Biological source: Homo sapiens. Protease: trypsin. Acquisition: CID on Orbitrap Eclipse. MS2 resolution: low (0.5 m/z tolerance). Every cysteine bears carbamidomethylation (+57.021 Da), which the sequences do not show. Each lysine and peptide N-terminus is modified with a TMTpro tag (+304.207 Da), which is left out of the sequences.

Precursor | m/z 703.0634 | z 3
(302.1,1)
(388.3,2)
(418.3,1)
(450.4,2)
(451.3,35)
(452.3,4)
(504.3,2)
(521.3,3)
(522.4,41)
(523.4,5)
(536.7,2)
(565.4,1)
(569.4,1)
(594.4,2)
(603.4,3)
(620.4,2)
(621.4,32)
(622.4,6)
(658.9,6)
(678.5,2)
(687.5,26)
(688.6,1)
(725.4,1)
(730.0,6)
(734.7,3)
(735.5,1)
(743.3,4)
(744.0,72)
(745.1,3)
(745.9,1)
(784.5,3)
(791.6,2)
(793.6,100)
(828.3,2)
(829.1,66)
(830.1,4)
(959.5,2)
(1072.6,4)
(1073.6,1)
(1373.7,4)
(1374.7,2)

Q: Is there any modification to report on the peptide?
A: No reportable modification.

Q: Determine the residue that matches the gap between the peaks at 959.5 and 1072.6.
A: Between the peaks lies a gap of 113.1, matching leucine or isoleucine (L/I), for which the residue mass is 113.1.

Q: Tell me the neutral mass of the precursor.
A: M = (m/z − 1.00728) × 3 = 2106.168 Da.

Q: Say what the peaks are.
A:
mz,ion
418.3,b1
451.3,y1
452.3,y1+i
504.3,y2-H2O
522.4,y2
523.4,y2+i
536.7,b6(2+)
565.4,b2
603.4,y3-H2O
621.4,y3
622.4,y3+i
658.9,b8(2+)
687.5,b9(2+)
725.4,b3
744.0,b10(2+)
791.6,y5
793.6,b11(2+)
829.1,b12(2+)
959.5,b5
1072.6,b6
1073.6,b6+i
1373.7,b9
1374.7,b9+i

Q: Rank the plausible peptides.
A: LFCSFLDEGIVAK
Estimated confidence: 99%

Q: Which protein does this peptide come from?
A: Rhodopsin kinase GRK1 (GRK1, Q15835), residues 121 to 133.

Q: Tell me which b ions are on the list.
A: b1, b2, b3, b5, b6, b8, b9, b10, b11 and b12.